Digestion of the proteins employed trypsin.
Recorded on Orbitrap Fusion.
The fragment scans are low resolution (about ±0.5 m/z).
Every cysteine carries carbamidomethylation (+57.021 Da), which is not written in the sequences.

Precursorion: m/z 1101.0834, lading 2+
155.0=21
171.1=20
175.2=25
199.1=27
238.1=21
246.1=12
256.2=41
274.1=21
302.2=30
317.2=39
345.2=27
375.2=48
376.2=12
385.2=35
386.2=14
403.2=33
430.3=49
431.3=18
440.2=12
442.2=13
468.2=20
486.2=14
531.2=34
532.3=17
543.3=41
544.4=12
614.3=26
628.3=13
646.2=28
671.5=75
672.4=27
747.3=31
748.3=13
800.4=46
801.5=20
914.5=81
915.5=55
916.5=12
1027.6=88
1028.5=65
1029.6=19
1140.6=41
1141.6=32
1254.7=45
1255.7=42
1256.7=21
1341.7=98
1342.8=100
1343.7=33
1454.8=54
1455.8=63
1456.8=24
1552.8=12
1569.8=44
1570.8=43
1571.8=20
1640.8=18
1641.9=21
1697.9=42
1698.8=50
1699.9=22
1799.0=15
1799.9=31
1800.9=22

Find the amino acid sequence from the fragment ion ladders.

The precursor appears at m/z 1101.0834 with charge 2+; its neutral mass is 2200.152 Da.

y ions, from the C-terminus, starting at water plus a proton (19.018):
y1 175.2: +156.2 = R
y2 246.1: +70.9 = A
y3 317.2: +71.1 = A
y4 430.3: +113.1 = L/I
y5 543.3: +113.0 = L/I
y 800.4: +257.1 = a gap, perhaps A + W, or C(+57.02) + P, or E + K/Q, or R + T
y 914.5: +114.1 = N
y 1027.6: +113.1 = L/I
y 1140.6: +113.0 = L/I
y 1254.7: +114.1 = N
y 1341.7: +87.0 = S
y 1454.8: +113.1 = L/I
y 1569.8: +115.0 = D
y 1640.8: +71.0 = A
y 1697.9: +57.1 = G
y 1799.0: +101.1 = T
MH+ minus the last y ion: 402.2 = an unresolved gap

b series from the N-terminal end, starting value H+ (1.007):
b2 199.1: +198.1 = a gap, perhaps P + T, or V + V
b3 256.2: +57.1 = G
b4 403.2: +147.0 = F
b 747.3: +344.1 = an unresolved gap

From these steps alone: <198.1>GFTGADLSNLLN<257.1>LLAAR. L = Leu or Ile.

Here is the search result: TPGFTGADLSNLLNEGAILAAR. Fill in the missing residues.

- TP: calculated 198.100, observed 198.1
- EGA: calculated 257.101, observed 257.1
Total: 2200.149 Da calculated, 2200.152 Da from the precursor.

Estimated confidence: 99%
Assigned peaks: 175.2 y1; 246.1 y2; 317.2 y3; 430.3 y4; 543.3 y5; 800.4 y8; 914.5 y9; 1027.6 y10; 1140.6 y11; 1254.7 y12; 628.3 y12^2; 1341.7 y13; 1454.8 y14; 1569.8 y15; 1640.8 y16; 1697.9 y17; 1799.0 y18; 199.1 b2; 256.2 b3; 403.2 b4; 747.3 b8; 1552.8 y15-NH3; 238.1 b3-H2O; 385.2 b4-H2O; 486.2 b5-H2O; 171.1 a2; 375.2 a4; 614.3 b7-H2O or y6; 671.5 y7 or y13^2; 431.3 y4 13C; 544.4 y5 13C; 748.3 b8 13C; 801.5 y8 13C; 915.5 y9 13C; 1028.5 y10 13C; 1141.6 y11 13C; 1255.7 y12 13C; 1342.8 y13 13C; 1570.8 y15 13C; 1698.8 y17 13C